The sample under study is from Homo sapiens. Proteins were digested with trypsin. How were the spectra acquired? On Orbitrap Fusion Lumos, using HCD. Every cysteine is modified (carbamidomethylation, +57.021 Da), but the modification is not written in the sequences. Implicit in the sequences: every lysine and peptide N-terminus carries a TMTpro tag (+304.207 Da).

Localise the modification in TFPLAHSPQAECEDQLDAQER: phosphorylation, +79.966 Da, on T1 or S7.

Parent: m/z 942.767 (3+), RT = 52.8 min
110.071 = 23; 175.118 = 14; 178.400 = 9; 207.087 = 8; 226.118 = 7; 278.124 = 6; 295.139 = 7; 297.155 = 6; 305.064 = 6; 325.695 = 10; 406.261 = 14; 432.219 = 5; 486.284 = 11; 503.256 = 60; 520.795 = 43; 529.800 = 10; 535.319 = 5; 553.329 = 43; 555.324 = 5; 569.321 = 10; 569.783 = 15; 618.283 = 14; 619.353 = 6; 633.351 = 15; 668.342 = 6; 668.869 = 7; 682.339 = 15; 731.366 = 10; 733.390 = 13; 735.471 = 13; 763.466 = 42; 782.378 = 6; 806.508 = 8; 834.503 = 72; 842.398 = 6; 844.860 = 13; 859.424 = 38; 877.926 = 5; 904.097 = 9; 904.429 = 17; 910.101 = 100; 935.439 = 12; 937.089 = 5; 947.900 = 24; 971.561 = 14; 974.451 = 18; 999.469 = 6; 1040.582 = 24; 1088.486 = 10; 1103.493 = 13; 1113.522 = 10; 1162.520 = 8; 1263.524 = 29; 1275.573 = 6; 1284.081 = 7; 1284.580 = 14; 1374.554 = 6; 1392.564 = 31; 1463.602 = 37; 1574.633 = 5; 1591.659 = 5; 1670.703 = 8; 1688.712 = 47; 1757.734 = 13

The modification resides on S7; written in full, TFPLAHS(ph)PQAECEDQLDAQER. Looking at b2 at 553.329, b4 at 763.466 and b5 at 834.503, the match is with S7, not with T1.

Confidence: secure, 99%
Annotated peaks:
imm(H) 110.071
y1 175.118
internal PQ 226.118
internal PQA 297.155
internal HS(ph) 305.064
b1 406.261
y3 432.219
b6++ 486.284
y4 503.256
b7-H3PO4++ 520.795
b2-H2O 535.319
b2 553.329
b8-H3PO4++ 569.321
b7++ 569.783
y5 618.283
b9-H3PO4++ 633.351
b10-H3PO4++ 668.869
b9++ 682.339
y6 731.366
b11-H3PO4++ 733.390
a4 735.471
b4 763.466
b11++ 782.378
a5 806.508
b5 834.503
y7-NH3 842.398
y14++ 844.860
y7 859.424
b13-H3PO4++ 877.926
prec-H3PO4+++ 910.101
b14-H3PO4++ 935.439
prec-NH3+++ 937.089
y16-H3PO4++ 947.900
b6 971.561
y8 974.451
b15-H3PO4++ 999.469
b7-H3PO4 1040.582
y19-H3PO4++ 1088.486
y9 1103.493
b17-H3PO4++ 1113.522
b17++ 1162.520
y10 1263.524
y11-H2O 1374.554
y11 1392.564
y12 1463.602
y13-NH3 1574.633
y13 1591.659
y14-H2O 1670.703
y14 1688.712
y15-H3PO4 1757.734